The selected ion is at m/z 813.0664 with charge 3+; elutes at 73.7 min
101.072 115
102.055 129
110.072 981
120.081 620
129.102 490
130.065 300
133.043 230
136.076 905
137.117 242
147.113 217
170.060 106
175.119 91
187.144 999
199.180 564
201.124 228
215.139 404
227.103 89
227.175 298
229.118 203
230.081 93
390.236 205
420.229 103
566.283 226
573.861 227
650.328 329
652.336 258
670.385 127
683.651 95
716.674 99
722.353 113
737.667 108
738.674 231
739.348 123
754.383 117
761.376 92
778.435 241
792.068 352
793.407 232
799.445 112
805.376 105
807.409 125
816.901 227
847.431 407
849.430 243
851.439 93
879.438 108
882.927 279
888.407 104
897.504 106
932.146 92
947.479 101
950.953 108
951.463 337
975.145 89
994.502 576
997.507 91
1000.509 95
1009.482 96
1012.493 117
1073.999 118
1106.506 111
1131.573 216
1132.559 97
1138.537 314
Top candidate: LLYMHM[+15.9949]LGYPAHFGQLEC[+57.0215]LK
P(correct): 0.55
Close rivals: LLYM[+15.9949]HMLGYPAHFGQLEC[+57.0215]LK, 0.45
Same sequence; the site is what is uncertain.
Protein match: AP-1 complex subunit gamma-1 (AP1G1, O43747) | Protein positions: 53-72
Peak identities, taking the likeliest candidate: [(101.072, "immonium Q"), (102.055, "immonium E"), (110.072, "immonium H"), (120.081, "immonium F"), (129.102, "y1-H2O"), (133.043, "immonium C(cam)"), (136.076, "immonium Y"), (147.113, "y1"), (199.180, "a2"), (227.175, "b2"), (390.236, "b3"), (420.229, "y3"), (566.283, "y9 2+"), (650.328, "y11 2+"), (722.353, "b12 2+"), (805.376, "b6"), (816.901, "y14 2+"), (847.431, "y7"), (888.407, "b15 2+"), (994.502, "y8"), (1009.482, "b17 2+"), (1131.573, "y9"), (1138.537, "b9")]

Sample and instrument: Sample organism: Homo sapiens. The sample: strain: Jurkat; extract: K-GG peptide immunoprecipitation; method: SILAC triple labelling (light/medium/heavy), basic reversed-phase fractionation; fraction: basic reversed-phase fraction 5. Cleaved with trypsin. Fragmentation type: HCD.